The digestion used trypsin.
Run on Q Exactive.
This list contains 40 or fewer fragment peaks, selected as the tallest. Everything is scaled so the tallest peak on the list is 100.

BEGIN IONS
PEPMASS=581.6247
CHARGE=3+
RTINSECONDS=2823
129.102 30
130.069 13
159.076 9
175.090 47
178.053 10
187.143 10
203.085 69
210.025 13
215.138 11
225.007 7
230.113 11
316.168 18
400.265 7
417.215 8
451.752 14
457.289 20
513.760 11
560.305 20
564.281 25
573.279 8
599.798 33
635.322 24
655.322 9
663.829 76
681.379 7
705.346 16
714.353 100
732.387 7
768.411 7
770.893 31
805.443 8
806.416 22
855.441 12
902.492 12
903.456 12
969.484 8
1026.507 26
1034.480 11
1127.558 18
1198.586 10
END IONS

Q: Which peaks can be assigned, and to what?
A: {"129.102": "y1-H2O", "159.076": "internal TG", "175.090": "a2", "187.143": "internal LT-CO", "203.085": "b2", "215.138": "internal LT", "230.113": "internal TGA", "316.168": "b3", "400.265": "y3", "417.215": "b4", "457.289": "y4", "513.760": "y10++", "564.281": "y11++", "599.798": "y12++", "635.322": "y13++", "655.322": "y14-NH3++", "663.829": "y14++", "681.379": "y6", "705.346": "y15-H2O++", "714.353": "y15++", "768.411": "y7", "770.893": "y16++", "806.416": "y17++", "855.441": "y8", "969.484": "y9", "1026.507": "y10", "1127.558": "y11", "1198.586": "y12"}

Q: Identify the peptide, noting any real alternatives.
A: MALTGAATGNSSSHGPRK 0.99

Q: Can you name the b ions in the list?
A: b2, b3 and b4.

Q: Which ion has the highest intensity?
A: The peak at m/z 714.353 belongs to y15++, i.e. the last 15 residues (TGAATGNSSSHGPRK), charge 2+.